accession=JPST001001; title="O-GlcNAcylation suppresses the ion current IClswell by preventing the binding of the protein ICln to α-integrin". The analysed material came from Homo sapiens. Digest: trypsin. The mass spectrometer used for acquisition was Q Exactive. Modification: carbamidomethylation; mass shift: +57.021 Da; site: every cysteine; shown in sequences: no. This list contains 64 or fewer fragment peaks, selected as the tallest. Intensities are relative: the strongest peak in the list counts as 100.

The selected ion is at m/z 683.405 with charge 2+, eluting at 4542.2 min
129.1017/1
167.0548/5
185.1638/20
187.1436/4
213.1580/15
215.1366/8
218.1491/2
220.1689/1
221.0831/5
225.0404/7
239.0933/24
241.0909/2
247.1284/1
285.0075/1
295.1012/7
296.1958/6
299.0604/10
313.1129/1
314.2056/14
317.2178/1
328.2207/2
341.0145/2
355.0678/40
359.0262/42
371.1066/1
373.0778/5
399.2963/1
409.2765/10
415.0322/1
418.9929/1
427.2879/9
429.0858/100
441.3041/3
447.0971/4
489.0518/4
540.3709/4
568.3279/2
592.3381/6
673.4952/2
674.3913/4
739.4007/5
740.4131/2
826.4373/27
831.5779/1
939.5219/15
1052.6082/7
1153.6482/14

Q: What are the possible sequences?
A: IVTLISFGAFVAK [0.99]

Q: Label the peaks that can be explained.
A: 129.1017 y1-H2O, 185.1638 a2, 213.1580 b2, 218.1491 y2, 296.1958 b3-H2O, 314.2056 b3, 317.2178 y3, 328.2207 internal TLI, 399.2963 a4, 409.2765 b4-H2O, 427.2879 b4, 540.3709 b5, 568.3279 y11-H2O^2, 592.3381 y6, 674.3913 prec-H2O^2, 739.4007 y7, 826.4373 y8, 939.5219 y9, 1052.6082 y10, 1153.6482 y11

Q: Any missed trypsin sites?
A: None.

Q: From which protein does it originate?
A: Induced myeloid leukemia cell differentiation protein Mcl-1 (MCL1, Q07820), residues 264 to 276.

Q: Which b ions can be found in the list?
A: b2, b3, b4 and b5.